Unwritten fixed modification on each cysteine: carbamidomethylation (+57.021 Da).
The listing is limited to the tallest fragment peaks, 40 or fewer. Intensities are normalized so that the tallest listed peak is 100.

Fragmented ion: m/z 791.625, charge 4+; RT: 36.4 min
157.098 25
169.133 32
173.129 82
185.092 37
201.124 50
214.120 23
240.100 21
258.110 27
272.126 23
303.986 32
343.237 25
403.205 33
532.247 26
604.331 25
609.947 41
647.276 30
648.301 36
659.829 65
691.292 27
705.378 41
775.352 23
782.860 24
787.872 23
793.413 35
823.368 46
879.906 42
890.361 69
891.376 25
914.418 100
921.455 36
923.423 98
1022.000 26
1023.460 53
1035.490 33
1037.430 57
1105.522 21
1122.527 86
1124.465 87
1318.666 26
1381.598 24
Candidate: SPSPSSPAAVNHHSSSDISPVSNESTSSSPVK (prob. 90%)
Theoretical neutral mass: 3162.4701 Da; Matched intensity: 53%; Protein: Peroxisomal membrane protein PEX14 (PEX14, A0AAA9S740); Position in protein: 296-327
Identified fragments: 157.098 a2; 173.129 IS-CO internal; 185.092 b2; 201.124 IS internal; 214.120 VN internal; 272.126 b3; 343.237 y3; 604.331 y6; 648.301 b20^3+; 659.829 y13^2+; 705.378 y7; 823.368 b17^2+; 879.906 b18^2+; 914.418 b19-H2O^2+; 921.455 y9; 923.423 b19^2+; 1035.490 y10; 1122.527 y11

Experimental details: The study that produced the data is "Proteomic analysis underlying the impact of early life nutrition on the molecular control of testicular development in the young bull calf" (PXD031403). This one is from Bos taurus. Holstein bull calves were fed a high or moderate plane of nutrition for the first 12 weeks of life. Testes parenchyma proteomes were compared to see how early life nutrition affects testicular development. Sample conditions: material: testes parenchyma. Protein digestion was performed with trypsin. These are HCD spectra acquired on Q Exactive.